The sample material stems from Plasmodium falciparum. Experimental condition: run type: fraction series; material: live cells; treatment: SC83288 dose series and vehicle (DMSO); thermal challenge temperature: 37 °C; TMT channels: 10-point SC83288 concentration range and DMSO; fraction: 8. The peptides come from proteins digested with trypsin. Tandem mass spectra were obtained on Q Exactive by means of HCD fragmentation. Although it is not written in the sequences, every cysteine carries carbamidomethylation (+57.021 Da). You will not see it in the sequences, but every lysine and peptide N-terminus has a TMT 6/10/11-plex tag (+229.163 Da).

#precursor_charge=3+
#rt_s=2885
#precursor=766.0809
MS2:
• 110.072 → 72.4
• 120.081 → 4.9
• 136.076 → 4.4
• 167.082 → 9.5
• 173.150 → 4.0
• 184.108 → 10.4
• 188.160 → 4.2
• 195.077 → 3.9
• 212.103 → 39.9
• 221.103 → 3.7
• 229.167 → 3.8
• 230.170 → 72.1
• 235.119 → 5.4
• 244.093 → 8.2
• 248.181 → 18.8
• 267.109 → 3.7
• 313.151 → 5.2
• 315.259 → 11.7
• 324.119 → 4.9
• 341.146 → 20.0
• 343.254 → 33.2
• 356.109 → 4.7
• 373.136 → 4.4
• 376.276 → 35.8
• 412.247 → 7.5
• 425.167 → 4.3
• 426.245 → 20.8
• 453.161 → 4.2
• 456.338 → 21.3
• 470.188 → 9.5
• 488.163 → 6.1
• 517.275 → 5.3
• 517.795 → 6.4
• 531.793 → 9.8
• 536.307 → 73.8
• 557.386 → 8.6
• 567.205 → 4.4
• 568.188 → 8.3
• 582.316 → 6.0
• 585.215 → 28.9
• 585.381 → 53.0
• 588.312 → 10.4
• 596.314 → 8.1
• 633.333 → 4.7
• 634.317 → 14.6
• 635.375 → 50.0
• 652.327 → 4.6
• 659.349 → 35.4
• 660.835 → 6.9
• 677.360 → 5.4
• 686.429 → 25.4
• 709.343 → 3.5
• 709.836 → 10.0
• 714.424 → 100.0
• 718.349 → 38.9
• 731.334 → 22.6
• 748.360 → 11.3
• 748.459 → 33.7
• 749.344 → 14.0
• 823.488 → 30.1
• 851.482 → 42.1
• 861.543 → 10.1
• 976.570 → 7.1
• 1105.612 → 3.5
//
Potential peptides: {"LLEEHPNEEDILVCK": "99%"}
Chemical formula: C95[13C]8H168N22[15N]2O32S
Calculated mass: 2295.2186 Da
Mass error: +1.0 ppm
Explained intensity: 80%
Bond coverage: 13 of 14
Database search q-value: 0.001
Protein: Protein phosphatase PPM8, putative (PF3D7_1135100, Q8II13)
Residues: 507-521
Precursor neutral mass: 2295.221 Da
Residues whose order the peaks leave open: P6-N7
Fragment ions:
b4	714.42
y2	536.31
imm. H	110.07
intact tag	230.17
b3	585.38
y3	635.38
b5	851.48
int. PN	212.10
b10^2	718.35
y1	376.28
y4	748.46
b1	343.25
a5	823.49
int. PNEED	585.22
a4	686.43
b2	456.34
b5^2	426.25
int. PNE	341.15
a1	315.26
int. PN-CO	184.11
y5	861.54
b10-NH3^2	709.84
b7^2	531.79
int. PNEE	470.19
a3	557.39
int. NE	244.09
b8^2	596.31
y6	976.57
b9^2	660.84
int. NEED	488.16
int. HP	235.12
b9-NH3^2	652.33
int. NEE	373.14
int. EH	267.11
y7	1105.61
b10-H2O^2	709.34